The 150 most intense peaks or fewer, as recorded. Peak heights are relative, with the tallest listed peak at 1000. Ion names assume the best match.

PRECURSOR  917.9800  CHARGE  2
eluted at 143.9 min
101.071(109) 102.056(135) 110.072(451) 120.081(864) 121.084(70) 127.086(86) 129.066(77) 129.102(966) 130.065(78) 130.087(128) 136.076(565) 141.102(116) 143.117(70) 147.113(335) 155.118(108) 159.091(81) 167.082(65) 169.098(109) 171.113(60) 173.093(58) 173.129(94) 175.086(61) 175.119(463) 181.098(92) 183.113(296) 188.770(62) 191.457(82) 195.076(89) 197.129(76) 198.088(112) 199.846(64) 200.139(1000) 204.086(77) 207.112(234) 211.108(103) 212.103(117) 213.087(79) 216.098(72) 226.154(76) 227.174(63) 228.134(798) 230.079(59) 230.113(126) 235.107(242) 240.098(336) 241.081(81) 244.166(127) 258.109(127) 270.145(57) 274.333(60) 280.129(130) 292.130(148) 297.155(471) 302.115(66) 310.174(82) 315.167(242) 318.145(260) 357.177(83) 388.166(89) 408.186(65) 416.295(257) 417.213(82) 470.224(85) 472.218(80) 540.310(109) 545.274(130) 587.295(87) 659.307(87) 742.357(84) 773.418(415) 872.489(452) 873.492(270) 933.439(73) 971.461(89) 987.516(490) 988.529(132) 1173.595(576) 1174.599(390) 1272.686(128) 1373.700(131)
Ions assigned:
* 175.119 = y1
* 416.295 = y3
* 773.418 = y7
* 872.489 = y8
* 987.516 = y9
* 1173.595 = y10
* 587.295 = y10^2
* 1272.686 = y11
* 1373.700 = y12
* 228.134 = b2
* 315.167 = b3
* 211.108 = b2-NH3
* 297.155 = b3-H2O
* 545.274 = b5-H2O
* 200.139 = a2
* 207.112 = int. SF-CO
* 235.107 = int. SF
* 101.071 = Imm-Q
* 120.081 = Imm-F
* 159.091 = Imm-W
* 121.084 = Imm-F 13C
* 873.492 = y8 13C
* 1174.599 = y10 13C
Interpretation: NISFTVWDVGGQDKIR
Certainty: 99%
Chemical formula: C82H127N23O25
Monoisotopic mass: 1833.9373 Da
Error: +4.4 ppm
Intensity explained: 51%
Bonds covered: 10 of 15
Measured neutral mass: 1833.945 Da
Residues the ladder does not order: N1-I2, G10-D13, K14-I15

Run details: Source organism: Homo sapiens. Recorded for this sample: material: primary fibroblasts; treatment: interleukin 1-beta; extract: cytoplasmic fraction; method: Q Exactive, data-dependent, label-free. The peptides come from proteins digested with trypsin. Fragmentation method: HCD.